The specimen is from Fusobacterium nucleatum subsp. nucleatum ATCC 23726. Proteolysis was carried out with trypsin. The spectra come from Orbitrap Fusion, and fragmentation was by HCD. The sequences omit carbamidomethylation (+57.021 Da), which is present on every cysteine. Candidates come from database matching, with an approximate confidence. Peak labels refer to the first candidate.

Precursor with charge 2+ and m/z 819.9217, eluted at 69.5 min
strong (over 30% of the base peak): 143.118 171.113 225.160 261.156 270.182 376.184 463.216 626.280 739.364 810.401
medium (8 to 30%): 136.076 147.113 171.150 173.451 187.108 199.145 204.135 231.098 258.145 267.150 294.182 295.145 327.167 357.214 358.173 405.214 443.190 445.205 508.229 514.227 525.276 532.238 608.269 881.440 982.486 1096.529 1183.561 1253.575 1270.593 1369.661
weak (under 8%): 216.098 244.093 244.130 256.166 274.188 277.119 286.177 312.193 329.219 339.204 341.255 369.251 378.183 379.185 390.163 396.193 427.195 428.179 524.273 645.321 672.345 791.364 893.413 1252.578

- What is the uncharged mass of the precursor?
  1637.829 Da. Working: subtract the proton mass 1.00728 from the m/z, then multiply by 2.

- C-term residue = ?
  K = lysine.

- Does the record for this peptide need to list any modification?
  Yes, report deamidation on N14.

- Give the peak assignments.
  147.113	y1 +K
204.135	y2 +G
261.156	y3 +G
376.184	y4 +N(+0.98)
463.216	y5 +S
626.280	y6 +Y
739.364	y7 +L
810.401	y8 +A
881.440	y9 +A
982.486	y10 +T
1096.529	y11 +N
1183.561	y12 +S
1270.593	y13 +S
1369.661	y14 +V
171.113	b2 +GL
270.182	b3 +V
369.251	b4 +V
187.108	y2-NH3
244.130	y3-NH3
358.173	y4-H2O
445.205	y5-H2O
608.269	y6-H2O
1252.578	y13-H2O
1253.575	y13-NH3
143.118	a2
341.255	a4
171.150	int. VV-CO
199.145	int. VV
216.098	int. NT
256.166	int. AAL
286.177	int. VVS
357.214	int. TAAL
390.163	int. SSNT
136.076	imm. Y

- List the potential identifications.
  GLVVSSNTAALYSN(+0.98)GGK (very strong, 99%)

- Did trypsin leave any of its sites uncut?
  Missed cleavages: none.

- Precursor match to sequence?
  Theoretical m/z = 819.9203, thus error = +1.7 ppm.